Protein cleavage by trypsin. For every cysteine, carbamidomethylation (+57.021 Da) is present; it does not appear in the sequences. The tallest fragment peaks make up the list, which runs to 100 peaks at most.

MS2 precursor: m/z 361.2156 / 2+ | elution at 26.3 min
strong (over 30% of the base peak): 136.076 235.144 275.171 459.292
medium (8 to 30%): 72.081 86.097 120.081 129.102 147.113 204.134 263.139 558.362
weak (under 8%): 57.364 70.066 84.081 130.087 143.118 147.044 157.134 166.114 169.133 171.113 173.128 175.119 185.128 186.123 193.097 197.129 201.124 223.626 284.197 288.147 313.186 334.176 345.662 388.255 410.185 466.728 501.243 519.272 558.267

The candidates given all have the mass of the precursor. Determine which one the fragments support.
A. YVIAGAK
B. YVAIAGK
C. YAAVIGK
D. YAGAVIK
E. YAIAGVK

B, which is YVAIAGK. Ion matches (b and y): 5 for A, 8 for B, 3 for C, 2 for D and 2 for E.

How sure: 99%
Identified fragments: 72.081 imm V; 84.081 imm K-NH3; 86.097 imm L/I; 129.102 y1-H2O; 130.087 y1-NH3; 136.076 imm Y; 143.118 internal-VA-CO; 147.113 y1; 157.134 internal-AI-CO; 171.113 internal-VA; 185.128 internal-AI; 186.123 y2-H2O; 204.134 y2; 235.144 a2; 263.139 b2; 275.171 y3; 284.197 internal-VAI; 313.186 internal-AIAG; 334.176 b3; 388.255 y4; 459.292 y5; 558.362 y6